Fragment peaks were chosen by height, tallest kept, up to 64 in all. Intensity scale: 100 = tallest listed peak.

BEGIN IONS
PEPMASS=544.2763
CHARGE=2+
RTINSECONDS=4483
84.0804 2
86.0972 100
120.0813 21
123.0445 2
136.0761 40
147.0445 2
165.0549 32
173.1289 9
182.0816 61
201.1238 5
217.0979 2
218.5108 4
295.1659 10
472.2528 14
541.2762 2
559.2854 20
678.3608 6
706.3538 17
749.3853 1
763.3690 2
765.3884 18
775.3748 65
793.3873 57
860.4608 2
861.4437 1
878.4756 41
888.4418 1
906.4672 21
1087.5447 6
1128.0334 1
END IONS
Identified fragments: 86.0972 L/I immonium; 120.0813 F immonium; 136.0761 Y immonium; 173.1289 internal-LS-CO; 182.0816 y1; 201.1238 internal-LS; 295.1659 y2; 472.2528 b4; 541.2762 b5-H2O; 559.2854 b5; 678.3608 a6; 706.3538 b6; 765.3884 a7; 775.3748 b7-H2O; 793.3873 b7; 878.4756 a8; 906.4672 b8; 1087.5447 prec
Matches: {"RLSDSFSLY": "secure, 99%"}
Chemical formula: C49H74N12O16
Precursor error: +3.2 ppm
Explained intensity: 91%
Backbone bonds with an ion: 5 of 8
Species: Homo sapiens
Precursor neutral mass: 1086.538 Da
Order not fixed by the main ion series: R1-D4

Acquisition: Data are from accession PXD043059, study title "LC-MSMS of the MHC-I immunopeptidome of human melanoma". Species of origin: Homo sapiens. Sample details: extract: MHC class I immunoprecipitated peptides. Protease digestion: not performed. Data acquired on orbitrap.